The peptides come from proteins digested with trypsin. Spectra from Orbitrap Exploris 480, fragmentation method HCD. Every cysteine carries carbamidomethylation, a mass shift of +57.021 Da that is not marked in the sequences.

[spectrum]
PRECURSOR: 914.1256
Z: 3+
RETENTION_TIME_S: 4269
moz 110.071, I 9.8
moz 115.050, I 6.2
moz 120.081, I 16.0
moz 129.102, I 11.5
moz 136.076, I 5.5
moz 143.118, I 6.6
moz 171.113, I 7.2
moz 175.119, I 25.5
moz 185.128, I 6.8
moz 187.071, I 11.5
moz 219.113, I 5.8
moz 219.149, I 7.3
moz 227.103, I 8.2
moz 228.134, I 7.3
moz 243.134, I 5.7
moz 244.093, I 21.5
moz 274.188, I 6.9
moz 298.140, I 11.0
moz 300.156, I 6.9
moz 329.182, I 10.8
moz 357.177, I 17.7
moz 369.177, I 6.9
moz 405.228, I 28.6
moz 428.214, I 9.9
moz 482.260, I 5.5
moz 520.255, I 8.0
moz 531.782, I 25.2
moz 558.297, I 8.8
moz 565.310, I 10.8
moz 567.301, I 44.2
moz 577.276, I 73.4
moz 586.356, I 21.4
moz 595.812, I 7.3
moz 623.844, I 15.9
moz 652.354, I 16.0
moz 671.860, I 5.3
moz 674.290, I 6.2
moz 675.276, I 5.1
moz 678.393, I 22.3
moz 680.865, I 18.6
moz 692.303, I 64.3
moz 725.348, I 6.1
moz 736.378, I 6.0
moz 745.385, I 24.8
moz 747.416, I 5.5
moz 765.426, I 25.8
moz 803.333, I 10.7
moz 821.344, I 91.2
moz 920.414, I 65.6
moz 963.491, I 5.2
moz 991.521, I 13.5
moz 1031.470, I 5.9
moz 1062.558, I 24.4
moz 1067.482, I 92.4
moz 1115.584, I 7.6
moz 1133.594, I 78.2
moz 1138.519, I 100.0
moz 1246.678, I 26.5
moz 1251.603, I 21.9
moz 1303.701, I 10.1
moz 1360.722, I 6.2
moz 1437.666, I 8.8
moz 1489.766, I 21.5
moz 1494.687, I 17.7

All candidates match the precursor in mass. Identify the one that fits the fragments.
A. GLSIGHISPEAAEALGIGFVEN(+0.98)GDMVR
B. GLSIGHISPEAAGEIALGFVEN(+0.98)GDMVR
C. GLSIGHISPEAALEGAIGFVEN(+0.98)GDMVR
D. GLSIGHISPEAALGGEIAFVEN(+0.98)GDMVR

Answer: D (GLSIGHISPEAALGGEIAFVEN(+0.98)GDMVR).

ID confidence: 0.99
Labelled peaks: [(175.119, "y(1)"), (274.188, "y(2)"), (405.228, "y(3)"), (520.255, "y(4)"), (577.276, "y(5)"), (692.303, "y(6)"), (821.344, "y(7)"), (920.414, "y(8)"), (1067.482, "y(9)"), (1138.519, "y(10)"), (1251.603, "y(11)"), (1437.666, "y(13)"), (1494.687, "y(14)"), (171.113, "b(2)"), (565.310, "b(6)"), (678.393, "b(7)"), (765.426, "b(8)"), (991.521, "b(10)"), (1062.558, "b(11)"), (531.782, "b(11) 2+"), (1133.594, "b(12)"), (567.301, "b(12) 2+"), (1246.678, "b(13)"), (623.844, "b(13) 2+"), (1303.701, "b(14)"), (652.354, "b(14) 2+"), (1360.722, "b(15)"), (680.865, "b(15) 2+"), (1489.766, "b(16)"), (745.385, "b(16) 2+"), (674.290, "y(6)-H2O"), (675.276, "y(6)-NH3"), (803.333, "y(7)-H2O"), (747.416, "b(8)-H2O"), (1115.584, "b(12)-H2O"), (558.297, "b(12)-H2O 2+"), (671.860, "b(15)-H2O 2+"), (736.378, "b(16)-H2O 2+"), (143.118, "a(2)"), (115.050, "internal GG"), (185.128, "internal AL"), (187.071, "internal GE"), (219.113, "internal AF"), (227.103, "internal PE"), (228.134, "internal LGG"), (243.134, "internal EI"), (244.093, "internal GGE"), (298.140, "internal PEA"), (300.156, "internal GEI"), (357.177, "internal LGGE"), (369.177, "internal PEAA"), (482.260, "internal PEAAL"), (110.071, "Imm-H"), (120.081, "Imm-F")]